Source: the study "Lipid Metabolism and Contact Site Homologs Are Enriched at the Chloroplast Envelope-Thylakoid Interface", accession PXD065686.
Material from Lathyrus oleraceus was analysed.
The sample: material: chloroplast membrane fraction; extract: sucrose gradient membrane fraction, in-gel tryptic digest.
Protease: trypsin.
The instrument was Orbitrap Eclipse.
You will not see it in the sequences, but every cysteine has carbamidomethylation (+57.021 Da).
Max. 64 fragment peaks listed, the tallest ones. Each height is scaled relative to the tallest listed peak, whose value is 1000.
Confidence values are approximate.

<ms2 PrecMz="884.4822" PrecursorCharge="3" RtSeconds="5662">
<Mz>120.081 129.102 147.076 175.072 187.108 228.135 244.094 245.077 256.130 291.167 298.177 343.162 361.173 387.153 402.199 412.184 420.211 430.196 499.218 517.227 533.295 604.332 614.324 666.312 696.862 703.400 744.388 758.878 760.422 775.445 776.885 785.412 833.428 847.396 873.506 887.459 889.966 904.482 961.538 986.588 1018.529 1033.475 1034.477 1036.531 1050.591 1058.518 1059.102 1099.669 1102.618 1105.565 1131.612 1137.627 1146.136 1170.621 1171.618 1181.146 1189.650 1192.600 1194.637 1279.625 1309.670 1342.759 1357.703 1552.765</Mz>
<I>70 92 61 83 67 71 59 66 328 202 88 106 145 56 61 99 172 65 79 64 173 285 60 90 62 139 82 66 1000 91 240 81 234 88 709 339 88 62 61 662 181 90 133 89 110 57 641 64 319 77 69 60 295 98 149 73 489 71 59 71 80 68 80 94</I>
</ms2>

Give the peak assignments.
291.167 -> y3; 420.211 -> y4; 533.295 -> y5; 604.332 -> y6; 703.400 -> y7; 760.422 -> y8; 873.506 -> y9; 986.588 -> y10; 1099.669 -> y11; 1342.759 -> y13; 1059.102 -> y20(2+); 1102.618 -> y21(2+); 1146.136 -> y22(2+); 1189.650 -> y23(2+); 175.072 -> b2; 361.173 -> b4; 887.459 -> b9; 1309.670 -> b13; 1552.765 -> b15; 776.885 -> b15(2+); 833.428 -> b16(2+); 889.966 -> b17(2+); 1181.146 -> b23(2+); 129.102 -> y1-H2O; 402.199 -> y4-H2O; 1050.591 -> y20-NH3(2+); 1137.627 -> y22-NH3(2+); 256.130 -> b3-H2O; 343.162 -> b4-H2O; 430.196 -> b5-H2O; 517.227 -> b6-H2O; 147.076 -> a2; 187.108 -> SV internal; 228.135 -> NI internal; 244.094 -> EN internal; 245.077 -> DE internal; 666.312 -> PPLDEN internal

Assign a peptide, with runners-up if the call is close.
SSVSSSPVRPPLDENILLGVALEGSK (confident, 99%)

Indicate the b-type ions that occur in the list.
b2, b4, b9, b13, b15, b16, b17 and b23.

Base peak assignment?
The ion at m/z 760.422 is y8, corresponding to the last 8 residues (GVALEGSK), charge 1+.

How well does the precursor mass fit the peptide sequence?
The expected m/z is 884.4799, making the error +2.6 ppm.